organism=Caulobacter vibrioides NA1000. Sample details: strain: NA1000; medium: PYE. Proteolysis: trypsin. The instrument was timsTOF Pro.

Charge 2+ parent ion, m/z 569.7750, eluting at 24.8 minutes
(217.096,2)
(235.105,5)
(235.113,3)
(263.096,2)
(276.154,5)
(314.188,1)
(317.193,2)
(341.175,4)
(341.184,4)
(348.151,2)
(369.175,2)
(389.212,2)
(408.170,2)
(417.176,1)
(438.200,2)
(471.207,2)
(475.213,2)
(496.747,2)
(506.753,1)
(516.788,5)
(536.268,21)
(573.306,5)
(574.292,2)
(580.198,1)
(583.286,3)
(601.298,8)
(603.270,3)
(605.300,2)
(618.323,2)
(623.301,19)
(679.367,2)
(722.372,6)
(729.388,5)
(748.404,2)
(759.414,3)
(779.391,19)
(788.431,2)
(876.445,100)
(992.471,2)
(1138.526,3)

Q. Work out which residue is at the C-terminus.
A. E (glutamate).

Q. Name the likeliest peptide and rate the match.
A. FDPGVSPYKE (almost certain)

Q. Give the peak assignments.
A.
235.105  a2
276.154  y2
348.151  internal SPY
369.175  internal DPGV
417.176  b4
536.268  y4
601.298  internal PGVSPY
603.270  b6
623.301  y5
722.372  y6
779.391  y7
876.445  y8

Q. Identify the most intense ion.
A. The m/z 876.445 peak is y8, meaning the last 8 residues (PGVSPYKE), charge 1+.